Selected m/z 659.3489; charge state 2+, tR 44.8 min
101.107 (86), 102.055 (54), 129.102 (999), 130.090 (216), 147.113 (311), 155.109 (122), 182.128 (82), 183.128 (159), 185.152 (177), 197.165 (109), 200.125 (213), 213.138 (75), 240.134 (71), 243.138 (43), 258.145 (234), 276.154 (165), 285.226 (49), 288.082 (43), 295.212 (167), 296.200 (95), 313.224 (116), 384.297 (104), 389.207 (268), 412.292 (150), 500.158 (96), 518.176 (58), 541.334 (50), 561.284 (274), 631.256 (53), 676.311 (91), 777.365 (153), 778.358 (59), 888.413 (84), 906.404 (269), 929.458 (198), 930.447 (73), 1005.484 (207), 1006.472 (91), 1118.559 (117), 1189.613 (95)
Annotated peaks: 129.102 -> y1-H2O, 147.113 -> y1, 561.284 -> y5, 906.404 -> y8, 258.145 -> y2-H2O, 1005.484 -> y9, 929.458 -> b9, 295.212 -> b3-H2O, 276.154 -> y2, 777.365 -> y7, 412.292 -> b4, 1118.559 -> y10, 313.224 -> b3, 384.297 -> a4, 296.200 -> b3-NH3, 676.311 -> y6, 101.107 -> a1, 182.128 -> b2-H2O, 102.055 -> Imm-E, 541.334 -> b5, 285.226 -> a3, 288.082 -> int DGD
Peptide matches:
1) KALVETDGDIEK [almost certain]
Modifications: none; Chemical formula: C56H96N14O22; Intensity explained: 66%; Backbone bonds with an ion: 9 of 11; Protein match: Elongation factor Ts (tsf, Q04HW4); Organism: Streptococcus pneumoniae; Measured neutral mass: 1316.683 Da; Order taken from the database: K1-A2, G8-D9

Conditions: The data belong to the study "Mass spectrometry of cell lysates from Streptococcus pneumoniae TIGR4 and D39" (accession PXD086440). Species listed for the study: Streptococcus pneumoniae TIGR4 and Streptococcus pneumoniae D39. Recorded for this sample: strain: TIGR4; genotype: wild type; material: cell lysate; extract: size-exclusion fractions 4-5, >10 kDa, SDS-PAGE band. Enzymatic digestion was performed using trypsin. Data acquired on Q Exactive HF.